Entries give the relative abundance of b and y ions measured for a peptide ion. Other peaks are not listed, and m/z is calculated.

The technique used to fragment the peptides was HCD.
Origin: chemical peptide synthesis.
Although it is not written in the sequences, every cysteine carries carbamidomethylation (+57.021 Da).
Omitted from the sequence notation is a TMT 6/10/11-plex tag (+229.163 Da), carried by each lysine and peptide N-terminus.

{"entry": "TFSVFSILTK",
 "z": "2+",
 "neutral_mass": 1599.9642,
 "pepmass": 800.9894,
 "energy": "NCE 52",
 "MZ": [331.218,376.276,477.323,478.286,565.318,590.407,664.387,703.492,790.524,811.455,898.487],
 "h": [100,32,20,44,71,8,26,1,2,13,6],
 "annotation": ["b1","y1","y2","b2","b3","y3","b4","y4","y5","b5","b6"]}

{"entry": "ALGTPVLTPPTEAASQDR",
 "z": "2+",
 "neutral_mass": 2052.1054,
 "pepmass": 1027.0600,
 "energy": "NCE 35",
 "MZ": [175.119,290.146,301.207,414.291,418.204,471.313,505.237,536.257,572.361,576.274,647.311,669.413,768.482,776.353,877.401,881.566,974.454,982.613,1071.506,1172.554,1285.638,1384.707,1481.759,1582.807,1639.829,1752.913,1879.001],
 "h": [36,3,70,43,3,60,6,7,88,6,25,2,36,4,3,30,15,31,100,29,23,8,91,8,24,13,4],
 "annotation": ["y1","y2","b1","b2","y3","b3","y4","y10(2+)","b4","y5","y6","b5","b6","y7","y8","b7","y9","b8","y10","y11","y12","y13","y14","y15","y16","y17","b17"]}

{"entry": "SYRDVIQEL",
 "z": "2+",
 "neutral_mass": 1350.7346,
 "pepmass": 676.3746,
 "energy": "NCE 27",
 "MZ": [132.102,261.145,317.202,376.200,389.203,425.735,482.277,502.287,546.306,601.356,610.827,636.367,751.394,850.462,963.546,1035.547,1091.605],
 "h": [5,4,3,31,10,5,13,2,44,6,100,3,15,2,7,3,6],
 "annotation": ["y1","y2","b1","b4(2+)","y3","b5(2+)","b6(2+)","y4","b7(2+)","y5","b8(2+)","b3","b4","b5","b6","y8","b7"]}

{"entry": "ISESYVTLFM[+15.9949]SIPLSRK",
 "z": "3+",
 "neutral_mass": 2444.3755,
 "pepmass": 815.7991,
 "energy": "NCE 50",
 "MZ": [266.692,343.254,376.276,415.276,430.286,471.819,559.329,646.361,732.493,809.424,829.546,908.493,942.630,1009.540,1029.662,1122.624],
 "h": [6,53,52,7,31,7,63,100,2,69,21,25,3,12,4,2],
 "annotation": ["y2(2+)","b1","y1","y5(2+)","b2","y6(2+)","b3","b4","y4","b5","y5","b6","y6","b7","y7","b8"]}

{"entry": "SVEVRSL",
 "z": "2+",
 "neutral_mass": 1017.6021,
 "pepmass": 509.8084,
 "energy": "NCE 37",
 "MZ": [132.102,219.134,317.202,375.235,400.745,416.271,444.261,474.303],
 "h": [26,34,66,13,49,94,19,100],
 "annotation": ["y1","y2","b1","y3","b5(2+)","b2","b6(2+)","y4"]}

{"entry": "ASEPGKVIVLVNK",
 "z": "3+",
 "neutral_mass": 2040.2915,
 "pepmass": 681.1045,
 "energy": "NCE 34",
 "MZ": [301.207,376.276,388.239,490.319,514.811,517.282,564.345,589.387,614.335,620.887,670.421,671.356,685.979,702.471,714.489,726.963,763.016,776.497,801.540,833.519,871.053,914.624,1013.692,1028.614,1127.682,1240.767,1339.835,1452.919,1525.024,1551.987],
 "h": [39,39,28,66,86,76,92,52,4,100,83,6,5,61,3,47,59,18,52,9,14,34,17,10,8,8,7,5,2,3],
 "annotation": ["b1","y1","b2","y2","b6(2+)","b3","b7(2+)","y3","b4","b8(2+)","b9(2+)","b5","y8(2+)","y4","y9(2+)","b10(2+)","y10(2+)","b11(2+)","y5","b12(2+)","y12(2+)","y6","y7","b6","b7","b8","b9","b10","y10","b11"]}